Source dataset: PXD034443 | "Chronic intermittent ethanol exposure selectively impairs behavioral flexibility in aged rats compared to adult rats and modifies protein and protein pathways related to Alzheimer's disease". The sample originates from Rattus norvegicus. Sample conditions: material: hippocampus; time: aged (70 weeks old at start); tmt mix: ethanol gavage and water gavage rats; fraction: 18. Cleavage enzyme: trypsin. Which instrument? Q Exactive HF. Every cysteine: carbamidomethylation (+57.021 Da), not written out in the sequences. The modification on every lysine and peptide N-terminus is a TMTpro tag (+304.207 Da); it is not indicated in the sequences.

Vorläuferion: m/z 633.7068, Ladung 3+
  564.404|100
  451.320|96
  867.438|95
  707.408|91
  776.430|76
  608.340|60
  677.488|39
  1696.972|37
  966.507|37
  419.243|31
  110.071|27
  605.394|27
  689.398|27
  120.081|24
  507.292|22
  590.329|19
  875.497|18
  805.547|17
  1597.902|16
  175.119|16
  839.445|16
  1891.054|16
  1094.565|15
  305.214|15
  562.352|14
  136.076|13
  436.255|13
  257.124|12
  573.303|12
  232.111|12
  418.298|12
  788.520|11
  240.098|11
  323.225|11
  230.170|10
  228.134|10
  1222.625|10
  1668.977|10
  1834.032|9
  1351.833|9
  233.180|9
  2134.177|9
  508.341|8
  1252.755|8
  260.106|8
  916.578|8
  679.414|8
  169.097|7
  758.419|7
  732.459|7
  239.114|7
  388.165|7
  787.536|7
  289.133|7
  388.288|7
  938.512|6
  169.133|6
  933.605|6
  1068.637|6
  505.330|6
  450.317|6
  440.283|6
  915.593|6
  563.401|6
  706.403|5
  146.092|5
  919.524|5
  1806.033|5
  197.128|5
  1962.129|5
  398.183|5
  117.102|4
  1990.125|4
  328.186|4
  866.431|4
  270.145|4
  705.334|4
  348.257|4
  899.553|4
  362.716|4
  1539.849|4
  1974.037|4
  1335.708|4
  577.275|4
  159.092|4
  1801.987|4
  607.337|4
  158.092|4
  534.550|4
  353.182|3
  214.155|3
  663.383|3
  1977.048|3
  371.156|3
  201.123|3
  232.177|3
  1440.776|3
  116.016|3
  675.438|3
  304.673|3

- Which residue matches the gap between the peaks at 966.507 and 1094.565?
  The gap comes to 128.058. The residue that fits is glutamine (Q), residue mass 128.059.

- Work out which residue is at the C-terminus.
  That is lysine (K).

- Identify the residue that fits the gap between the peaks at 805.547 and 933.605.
  With a residue mass of 128.059, glutamine (Q) matches the gap of 128.058.

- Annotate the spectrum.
  451.320 y_1, 564.404 y_2, 677.488 y_3, 805.547 y_4, 933.605 y_5, 436.255 b_1, 507.292 b_2, 608.340 b_3, 707.408 b_4, 867.438 b_5, 966.507 b_6, 1094.565 b_7, 1222.625 b_8, 1335.708 b_9, 787.536 y_4-H2O, 788.520 y_4-NH3, 916.578 y_5-NH3, 590.329 b_3-H2O, 689.398 b_4-H2O, 679.414 a_4, 839.445 a_5, 938.512 a_6, 201.123 internal-TV, 228.134 internal-VQ, 232.111 internal-VC-CO, 257.124 internal-QQ, 260.106 internal-VC, 388.165 internal-CVQ, 305.214 intact tag

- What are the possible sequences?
  MATVCVQQLLK, confident